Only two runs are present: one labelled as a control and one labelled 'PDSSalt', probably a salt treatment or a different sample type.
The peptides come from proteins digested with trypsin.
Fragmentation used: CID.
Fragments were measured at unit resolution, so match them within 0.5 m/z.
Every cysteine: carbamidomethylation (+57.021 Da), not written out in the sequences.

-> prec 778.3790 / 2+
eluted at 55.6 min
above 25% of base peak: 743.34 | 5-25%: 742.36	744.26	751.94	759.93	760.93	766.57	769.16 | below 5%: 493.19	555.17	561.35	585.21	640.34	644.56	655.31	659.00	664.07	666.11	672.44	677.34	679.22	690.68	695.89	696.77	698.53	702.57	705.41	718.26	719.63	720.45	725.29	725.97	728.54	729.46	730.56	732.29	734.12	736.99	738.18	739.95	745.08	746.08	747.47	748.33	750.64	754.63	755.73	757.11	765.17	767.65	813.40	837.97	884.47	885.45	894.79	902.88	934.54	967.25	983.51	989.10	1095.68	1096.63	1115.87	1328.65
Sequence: EESNLVADLPDPEK
Assignment confidence: 0.90
Explained intensity: 51% | Bond coverage: 5 of 13 | Order taken from the database: E1-L5, P10-K14
Peak assignments: {"b5-H2O": 555.17, "y5": 585.21, "b6": 672.44, "y6": 698.53, "b7-H2O": 725.29, "b7": 743.34, "b7 13C": 744.26, "p-H2O 2+": 769.16, "y7": 813.40, "y8": 884.47, "y8 13C": 885.45, "y9": 983.51}